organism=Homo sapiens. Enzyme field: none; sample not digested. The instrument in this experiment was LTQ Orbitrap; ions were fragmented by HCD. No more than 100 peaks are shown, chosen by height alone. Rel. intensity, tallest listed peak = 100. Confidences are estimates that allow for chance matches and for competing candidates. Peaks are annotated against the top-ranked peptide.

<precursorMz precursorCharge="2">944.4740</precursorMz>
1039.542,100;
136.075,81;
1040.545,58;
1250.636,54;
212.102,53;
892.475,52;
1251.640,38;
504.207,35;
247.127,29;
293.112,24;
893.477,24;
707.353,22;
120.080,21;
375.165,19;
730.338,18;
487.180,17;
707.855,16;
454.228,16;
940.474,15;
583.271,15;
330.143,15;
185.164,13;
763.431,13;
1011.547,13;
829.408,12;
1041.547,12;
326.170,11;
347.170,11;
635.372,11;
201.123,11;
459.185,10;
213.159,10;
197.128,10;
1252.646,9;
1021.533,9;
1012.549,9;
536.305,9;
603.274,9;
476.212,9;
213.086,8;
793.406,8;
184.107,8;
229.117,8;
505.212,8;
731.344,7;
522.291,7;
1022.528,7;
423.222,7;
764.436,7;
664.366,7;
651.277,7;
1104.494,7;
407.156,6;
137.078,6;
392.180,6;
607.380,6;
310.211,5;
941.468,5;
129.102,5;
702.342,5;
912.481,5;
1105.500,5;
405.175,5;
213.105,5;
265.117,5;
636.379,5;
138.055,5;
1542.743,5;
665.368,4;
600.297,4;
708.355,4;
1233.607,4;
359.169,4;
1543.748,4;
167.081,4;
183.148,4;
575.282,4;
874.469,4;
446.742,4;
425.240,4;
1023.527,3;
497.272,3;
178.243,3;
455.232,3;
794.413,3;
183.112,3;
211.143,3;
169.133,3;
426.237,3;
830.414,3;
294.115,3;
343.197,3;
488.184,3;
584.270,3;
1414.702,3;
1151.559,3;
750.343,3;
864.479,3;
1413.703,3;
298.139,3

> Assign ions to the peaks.
247.127 = y2 | 197.128 = b2 | 310.211 = b3 | 522.291 = b5 | 635.372 = b6 | 763.431 = b7 | 892.475 = b8 | 1039.542 = b9 | 1250.636 = b11 | 1413.703 = b12 | 1542.743 = b13 | 229.117 = y2-H2O | 874.469 = b8-H2O | 1021.533 = b9-H2O | 1233.607 = b11-NH3 | 169.133 = a2 | 607.380 = a6 | 864.479 = a8 | 1011.547 = a9 | 183.148 = internal PL-CO | 184.107 = internal PN-CO | 185.164 = internal VI-CO | 211.143 = internal PL | 212.102 = internal PN | 213.086 = internal PD | 213.159 = internal VI | 265.117 = internal YE-CO | 293.112 = internal YE | 326.170 = internal LPD | 359.169 = internal FPN | 375.165 = internal PNY | 392.180 = internal YEV | 405.175 = internal QEF | 407.156 = internal NYE | 423.222 = internal PLPD | 454.228 = internal PDIQ | 504.207 = internal PNYE | 536.305 = internal PLPDI | 583.271 = internal PDIQE | 603.274 = internal PNYEV | 664.366 = internal PLPDIQ | 730.338 = internal PDIQEF | 120.080 = imm F | 136.075 = imm Y | 137.078 = imm Y M+1 | 213.105 = internal PN M+1 | 294.115 = internal YE M+1 | 455.232 = internal PDIQ M+1 | 505.212 = internal PNYE M+1 | 584.270 = internal PDIQE M+1 | 636.379 = b6 M+1 | 665.368 = internal PLPDIQ M+1 | 731.344 = internal PDIQEF M+1 | 764.436 = b7 M+1 | 893.477 = b8 M+1 | 1012.549 = a9 M+1 | 1022.528 = b9-H2O M+1 | 1023.527 = b9-H2O M+2 | 1040.545 = b9 M+1 | 1041.547 = b9 M+2 | 1251.640 = b11 M+1 | 1252.646 = b11 M+2 | 1414.702 = b12 M+1 | 1543.748 = b13 M+1

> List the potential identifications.
1) VPLPDIQEFPNYEVID (prob. 99%)

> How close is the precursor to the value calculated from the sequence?
Theory gives m/z 944.4724; the error is then +1.7 ppm.